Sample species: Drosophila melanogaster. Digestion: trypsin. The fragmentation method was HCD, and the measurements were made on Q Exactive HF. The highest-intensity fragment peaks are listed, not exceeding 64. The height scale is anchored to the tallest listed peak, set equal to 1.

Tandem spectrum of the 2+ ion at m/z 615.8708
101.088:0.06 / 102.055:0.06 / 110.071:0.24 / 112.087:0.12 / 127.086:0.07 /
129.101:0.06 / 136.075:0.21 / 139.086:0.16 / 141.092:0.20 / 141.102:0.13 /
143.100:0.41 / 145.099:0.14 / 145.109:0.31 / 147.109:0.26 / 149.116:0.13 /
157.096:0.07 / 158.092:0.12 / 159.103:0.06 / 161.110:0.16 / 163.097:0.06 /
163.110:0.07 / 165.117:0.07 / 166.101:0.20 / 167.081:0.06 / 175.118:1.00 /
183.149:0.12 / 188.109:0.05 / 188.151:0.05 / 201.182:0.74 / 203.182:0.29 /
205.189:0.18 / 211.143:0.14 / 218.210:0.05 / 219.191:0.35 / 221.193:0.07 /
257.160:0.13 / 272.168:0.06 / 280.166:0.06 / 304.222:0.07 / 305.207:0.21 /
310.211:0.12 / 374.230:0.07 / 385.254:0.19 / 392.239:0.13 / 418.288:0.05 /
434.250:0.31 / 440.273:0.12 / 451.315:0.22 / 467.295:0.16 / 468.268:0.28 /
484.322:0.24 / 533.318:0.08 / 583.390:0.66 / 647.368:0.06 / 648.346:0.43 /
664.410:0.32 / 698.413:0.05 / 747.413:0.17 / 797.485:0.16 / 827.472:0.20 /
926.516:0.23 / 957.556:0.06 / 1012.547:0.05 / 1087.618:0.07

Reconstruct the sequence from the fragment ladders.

The precursor at m/z 615.8708 with charge 2+ has a neutral mass of 1229.727 Da.

y ions: C-terminus first, starting mass water plus a proton (19.018):
y1 175.118: +156.100 = R
y(n) 484.322: +309.204 = a gap (residues unknown)
y(n) 583.390: +99.068 = V
y(n) 698.413: +115.023 = D
y(n) 797.485: +99.072 = V
Intact peptide (MH+) less the final y ion: 433.25 = E with the terminal +304.21

b series, N-terminal end first, starting from the mass of a proton (1.007):
b1 434.250: +433.243 = E with the terminal +304.21
b2 533.318: +99.068 = V
b3 648.346: +115.028 = D
b4 747.413: +99.067 = V
b6 957.556: +210.143 = a gap that may be L/I + P (this step gives no order)
The whole peptide (MH+ - H2O) lies 255.17 above the last b ion, matching a gap that may be R + V (this step gives no order)

b 957.556 plus y 175.118 differs from the neutral mass plus two protons by 99.07 = V

So far the sequence reads [iTRAQ8plex]-EVDV<210.143>VR, with masses in place of the unread parts.

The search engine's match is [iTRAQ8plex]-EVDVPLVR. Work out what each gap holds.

- PL: calculated 210.137, observed 210.143
Calculated mass 1229.729 Da; observed 1229.727 Da.

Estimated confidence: almost certain
Annotated peaks:
| m/z | ion |
|---|---|
| 175.118 | y1 |
| 583.390 | y5 |
| 648.346 | b3 |
| 434.250 | b1 |
| 484.322 | y4 |
| 747.413 | b4 |
| 467.295 | y4-NH3 |
| 797.485 | y7 |
| 257.160 | y2-NH3 |
| 158.092 | y1-NH3 |
| 310.211 | internal-VPL |
| 112.087 | imm(R-NH3) |
| 533.318 | b2 |
| 102.055 | imm(E) |
| 957.556 | b6 |
| 698.413 | y6 |